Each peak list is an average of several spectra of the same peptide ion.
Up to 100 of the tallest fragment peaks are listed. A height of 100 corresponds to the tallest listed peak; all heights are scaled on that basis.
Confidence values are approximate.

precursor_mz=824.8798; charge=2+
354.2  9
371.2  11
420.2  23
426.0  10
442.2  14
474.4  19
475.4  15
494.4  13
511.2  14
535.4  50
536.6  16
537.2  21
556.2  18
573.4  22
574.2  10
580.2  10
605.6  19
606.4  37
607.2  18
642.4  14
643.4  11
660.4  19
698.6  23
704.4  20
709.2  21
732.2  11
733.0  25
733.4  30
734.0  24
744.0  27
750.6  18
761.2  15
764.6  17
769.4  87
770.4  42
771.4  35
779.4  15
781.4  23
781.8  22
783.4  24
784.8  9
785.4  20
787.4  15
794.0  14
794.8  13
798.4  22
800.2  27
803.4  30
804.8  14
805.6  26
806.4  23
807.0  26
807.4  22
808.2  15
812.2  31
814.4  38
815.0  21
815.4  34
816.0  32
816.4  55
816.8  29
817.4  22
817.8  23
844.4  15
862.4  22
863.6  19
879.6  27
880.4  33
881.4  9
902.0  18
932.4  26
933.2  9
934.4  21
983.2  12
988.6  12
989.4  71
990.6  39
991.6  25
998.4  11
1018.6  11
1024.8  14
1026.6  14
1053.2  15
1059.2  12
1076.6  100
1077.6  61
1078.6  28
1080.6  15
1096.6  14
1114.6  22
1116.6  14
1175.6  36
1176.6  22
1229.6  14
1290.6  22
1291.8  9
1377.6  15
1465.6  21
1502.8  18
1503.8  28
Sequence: AISSDVSGYYADC(+57.02)LK (prob. 99%)
PTMs: carbamidomethylation on C13; Elemental formula: C71H109N17O26S; Calculated monoisotopic mass: 1647.7450 Da; Backbone bonds with an ion: 12 of 14
Fragment matches:
420.2 y3
474.4 b5
535.4 y4
536.6 y4 M+1
573.4 b6
606.4 y5
642.4 b7-H2O
660.4 b7
733.0 y13 2+
769.4 y6
770.4 y6 M+1
816.0 prec-H2O 2+
862.4 b9-H2O
880.4 b9
881.4 b9 M+1
932.4 y7
989.4 y8
990.6 y8 M+1
1076.6 y9
1077.6 y9 M+1
1096.6 b11-H2O
1114.6 b11
1175.6 y10
1176.6 y10 M+1
1229.6 b12
1290.6 y11
1377.6 y12
1502.8 b14

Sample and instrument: Origin (species): Danio rerio. Which fragmentation method? CID. Fragment tolerance: 0.5 m/z.